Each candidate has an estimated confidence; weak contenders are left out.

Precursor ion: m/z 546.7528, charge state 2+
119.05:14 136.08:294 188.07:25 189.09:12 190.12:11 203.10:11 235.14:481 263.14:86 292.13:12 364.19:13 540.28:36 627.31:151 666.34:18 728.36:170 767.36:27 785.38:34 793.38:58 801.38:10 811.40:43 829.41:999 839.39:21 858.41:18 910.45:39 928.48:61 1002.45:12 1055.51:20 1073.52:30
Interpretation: SEQQKEASW, tentative
Precursor neutral mass: 1091.491 Da
Fragment assignments:
858.41  y7-18
292.13  y2
189.09  a2
801.38  b7
Likely interfering peptide: YVTTSTRTY (2+), giving b2 263.14, b3 364.19, y4 540.28, y5 627.31, y6 728.36, y7 829.41, y8 928.48

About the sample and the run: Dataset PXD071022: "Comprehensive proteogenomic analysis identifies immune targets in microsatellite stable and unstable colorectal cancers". Species: Homo sapiens. Sample details: material: primary tumor tissue (sigmoid colon); clinical group: colon adenocarcinoma; extract: HLA class I peptides (W6/32 immunoprecipitation). Measurement was carried out with no protease digestion. Run on Orbitrap Ascend.